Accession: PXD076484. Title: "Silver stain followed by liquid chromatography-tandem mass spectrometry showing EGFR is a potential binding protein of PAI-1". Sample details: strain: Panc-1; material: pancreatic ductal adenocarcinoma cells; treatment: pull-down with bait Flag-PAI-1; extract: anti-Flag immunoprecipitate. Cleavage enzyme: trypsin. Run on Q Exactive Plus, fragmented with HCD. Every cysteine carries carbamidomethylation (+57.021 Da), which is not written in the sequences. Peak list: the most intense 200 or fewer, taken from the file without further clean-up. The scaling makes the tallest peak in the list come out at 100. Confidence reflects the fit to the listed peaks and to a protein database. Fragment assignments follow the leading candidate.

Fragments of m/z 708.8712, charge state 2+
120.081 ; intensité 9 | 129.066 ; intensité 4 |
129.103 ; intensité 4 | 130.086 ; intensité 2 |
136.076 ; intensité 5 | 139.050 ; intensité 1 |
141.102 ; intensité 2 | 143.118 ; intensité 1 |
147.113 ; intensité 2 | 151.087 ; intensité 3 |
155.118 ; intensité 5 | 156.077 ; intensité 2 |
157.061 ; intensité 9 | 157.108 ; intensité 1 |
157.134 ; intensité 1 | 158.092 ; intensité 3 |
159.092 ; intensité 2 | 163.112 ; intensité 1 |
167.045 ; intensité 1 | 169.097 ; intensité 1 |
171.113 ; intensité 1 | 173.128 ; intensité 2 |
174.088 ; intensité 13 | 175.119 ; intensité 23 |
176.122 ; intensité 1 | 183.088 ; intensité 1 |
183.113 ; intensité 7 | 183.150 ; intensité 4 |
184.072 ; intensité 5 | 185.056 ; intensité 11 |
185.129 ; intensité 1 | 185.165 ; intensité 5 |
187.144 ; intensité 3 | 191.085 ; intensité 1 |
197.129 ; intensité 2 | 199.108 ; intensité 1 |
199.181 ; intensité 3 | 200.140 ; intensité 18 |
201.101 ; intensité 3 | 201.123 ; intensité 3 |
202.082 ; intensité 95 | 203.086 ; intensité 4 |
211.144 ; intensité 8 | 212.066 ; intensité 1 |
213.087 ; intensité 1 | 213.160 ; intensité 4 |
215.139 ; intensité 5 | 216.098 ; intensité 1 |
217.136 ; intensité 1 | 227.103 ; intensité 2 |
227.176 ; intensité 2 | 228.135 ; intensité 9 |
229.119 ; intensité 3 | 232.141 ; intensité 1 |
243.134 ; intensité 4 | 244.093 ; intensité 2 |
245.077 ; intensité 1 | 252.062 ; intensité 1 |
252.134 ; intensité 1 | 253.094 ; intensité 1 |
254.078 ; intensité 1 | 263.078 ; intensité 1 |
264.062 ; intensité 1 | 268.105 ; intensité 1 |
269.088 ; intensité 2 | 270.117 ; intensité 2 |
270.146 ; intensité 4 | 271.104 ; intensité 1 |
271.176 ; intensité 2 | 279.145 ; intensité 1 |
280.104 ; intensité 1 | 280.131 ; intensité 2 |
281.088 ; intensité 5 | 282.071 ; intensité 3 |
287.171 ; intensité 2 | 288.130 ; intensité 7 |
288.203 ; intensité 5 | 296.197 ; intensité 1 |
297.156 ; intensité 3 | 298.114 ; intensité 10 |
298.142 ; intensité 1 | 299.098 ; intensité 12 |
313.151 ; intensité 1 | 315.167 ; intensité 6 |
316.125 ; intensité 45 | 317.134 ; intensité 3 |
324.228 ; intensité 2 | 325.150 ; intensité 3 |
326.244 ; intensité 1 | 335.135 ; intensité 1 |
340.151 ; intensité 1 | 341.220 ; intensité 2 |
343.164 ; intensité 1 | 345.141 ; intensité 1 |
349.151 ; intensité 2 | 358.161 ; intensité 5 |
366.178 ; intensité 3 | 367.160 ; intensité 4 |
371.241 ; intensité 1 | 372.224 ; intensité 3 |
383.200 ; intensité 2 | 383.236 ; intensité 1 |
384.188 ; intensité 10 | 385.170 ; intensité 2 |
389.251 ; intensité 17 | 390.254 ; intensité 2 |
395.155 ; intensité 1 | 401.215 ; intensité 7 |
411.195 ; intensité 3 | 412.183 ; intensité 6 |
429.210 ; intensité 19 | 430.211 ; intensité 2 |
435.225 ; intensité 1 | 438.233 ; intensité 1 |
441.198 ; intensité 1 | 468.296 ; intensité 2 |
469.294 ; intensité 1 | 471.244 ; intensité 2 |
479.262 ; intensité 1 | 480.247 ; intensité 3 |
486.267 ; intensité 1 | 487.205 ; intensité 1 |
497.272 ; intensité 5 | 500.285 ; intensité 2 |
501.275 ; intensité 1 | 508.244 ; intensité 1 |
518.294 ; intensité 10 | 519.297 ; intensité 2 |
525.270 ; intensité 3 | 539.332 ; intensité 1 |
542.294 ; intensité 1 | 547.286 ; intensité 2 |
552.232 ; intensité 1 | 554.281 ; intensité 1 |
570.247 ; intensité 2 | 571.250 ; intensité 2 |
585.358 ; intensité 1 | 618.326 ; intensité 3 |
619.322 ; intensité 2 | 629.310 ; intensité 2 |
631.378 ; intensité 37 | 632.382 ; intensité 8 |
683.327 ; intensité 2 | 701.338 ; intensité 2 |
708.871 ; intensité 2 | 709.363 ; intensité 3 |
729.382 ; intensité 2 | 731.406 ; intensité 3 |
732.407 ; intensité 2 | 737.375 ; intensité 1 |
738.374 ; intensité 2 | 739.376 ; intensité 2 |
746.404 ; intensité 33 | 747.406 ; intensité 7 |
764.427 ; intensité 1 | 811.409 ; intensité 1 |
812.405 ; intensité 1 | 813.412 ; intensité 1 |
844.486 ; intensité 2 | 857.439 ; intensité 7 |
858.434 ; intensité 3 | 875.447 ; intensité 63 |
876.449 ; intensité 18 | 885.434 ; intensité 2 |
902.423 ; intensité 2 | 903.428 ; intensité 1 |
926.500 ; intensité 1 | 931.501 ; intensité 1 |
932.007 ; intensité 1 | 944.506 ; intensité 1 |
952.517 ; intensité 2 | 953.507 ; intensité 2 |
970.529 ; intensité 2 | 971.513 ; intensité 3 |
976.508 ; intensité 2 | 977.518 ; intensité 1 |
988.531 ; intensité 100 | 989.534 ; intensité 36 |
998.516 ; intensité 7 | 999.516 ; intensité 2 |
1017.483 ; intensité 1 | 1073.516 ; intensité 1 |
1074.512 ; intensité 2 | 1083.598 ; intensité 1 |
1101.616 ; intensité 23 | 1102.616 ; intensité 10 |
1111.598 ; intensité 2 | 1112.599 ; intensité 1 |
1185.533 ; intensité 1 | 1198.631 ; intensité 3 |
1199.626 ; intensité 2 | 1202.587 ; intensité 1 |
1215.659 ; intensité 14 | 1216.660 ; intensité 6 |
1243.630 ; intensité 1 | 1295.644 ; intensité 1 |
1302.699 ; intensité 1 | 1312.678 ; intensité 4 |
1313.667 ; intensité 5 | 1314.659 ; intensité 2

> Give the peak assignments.
y1 +R 175.12 | y2 +L 288.20 | y3 +T 389.25 | y4 +E 518.29 | y5 +L 631.38 | y6 +D 746.40 | y7 +E 875.45 | y8 +L 988.53 | y9 +I 1101.62 | y10 +N 1215.66 | y11 +S 1302.70 | b2 +NS 202.08 | b3 +N 316.13 | b4 +I 429.21 | b5 +L 542.29 | y1-H2O 157.11 | y1-NH3 158.09 | y2-NH3 271.18 | y3-H2O 371.24 | y3-NH3 372.22 | y4-H2O 500.29 | y6-NH3 729.38 | y7-H2O 857.44 | y8-H2O 970.53 | y8-NH3 971.51 | y9-H2O 1083.60 | y10-NH3 1198.63 | b2-H2O 184.07 | b2-NH3 185.06 | b3-H2O 298.11 | b3-NH3 299.10 | b4-H2O 411.20 | b4-NH3 412.18 | b5-NH3 525.27 | a2 174.09 | a3 288.13 | a4 401.22 | prec 2+ 708.87 | internal TL-CO 187.14 | internal TL-H2O 197.13 | internal IL-CO 199.18 | internal NI-CO 200.14 | internal DL-CO 201.12 | internal TL 215.14 | internal IL 227.18 | internal NI 228.14 | internal DL 229.12 | internal LE 243.13 | internal ED 245.08 | internal SNI-H2O 297.16 | internal SNI 315.17 | internal LED-H2O 340.15 | internal NIL 341.22 | internal LED 358.16 | internal ILED 471.24 | internal EDLE 487.21 | y1 isotope 176.12 | b2 isotope 203.09 | y3 isotope 390.25 | b4 isotope 430.21 | y4 isotope 519.30 | y5 isotope 632.38 | y6 isotope 747.41 | y7 isotope 876.45 | y8 isotope 989.53 | y9 isotope 1102.62 | y10-NH3 isotope 1199.63 | y10 isotope 1216.66

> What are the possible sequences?
NSNILEDLETLR - very high

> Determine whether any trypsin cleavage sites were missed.
No missed sites.

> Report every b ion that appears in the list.
b2, b3, b4 and b5.